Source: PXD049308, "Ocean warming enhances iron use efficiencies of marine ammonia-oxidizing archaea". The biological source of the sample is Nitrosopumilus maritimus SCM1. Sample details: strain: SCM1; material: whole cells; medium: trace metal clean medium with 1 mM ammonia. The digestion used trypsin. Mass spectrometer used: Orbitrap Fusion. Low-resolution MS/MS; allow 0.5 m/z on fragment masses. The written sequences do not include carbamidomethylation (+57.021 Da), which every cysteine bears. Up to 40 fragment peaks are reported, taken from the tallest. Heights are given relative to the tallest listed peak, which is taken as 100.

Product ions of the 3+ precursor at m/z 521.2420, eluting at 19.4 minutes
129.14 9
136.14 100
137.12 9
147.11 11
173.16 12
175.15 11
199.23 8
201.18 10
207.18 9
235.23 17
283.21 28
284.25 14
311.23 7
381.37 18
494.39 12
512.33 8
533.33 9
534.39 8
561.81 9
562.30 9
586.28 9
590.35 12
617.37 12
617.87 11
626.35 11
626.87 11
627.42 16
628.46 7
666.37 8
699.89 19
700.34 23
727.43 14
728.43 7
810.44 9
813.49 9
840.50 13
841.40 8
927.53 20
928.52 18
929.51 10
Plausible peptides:
1. YFEGHDFGDLPHK: almost certain
PTMs: none
Elemental formula: C73H96N18O21
Theoretical neutral mass: 1560.6997 Da
Mass error: +2.8 ppm
Bonds covered: 9 of 12
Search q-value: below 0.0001
Stretches of unproven order: Y1-F2, H5-D6, G8-D9
Matched peaks: [(147.11, "y1"), (284.25, "y2"), (381.37, "y3"), (494.39, "y4"), (666.37, "y6"), (813.49, "y7"), (533.33, "y9++"), (561.81, "y10++"), (626.35, "y11++"), (311.23, "b2"), (129.14, "y1-H2O"), (283.21, "a2"), (136.14, "Imm-Y")]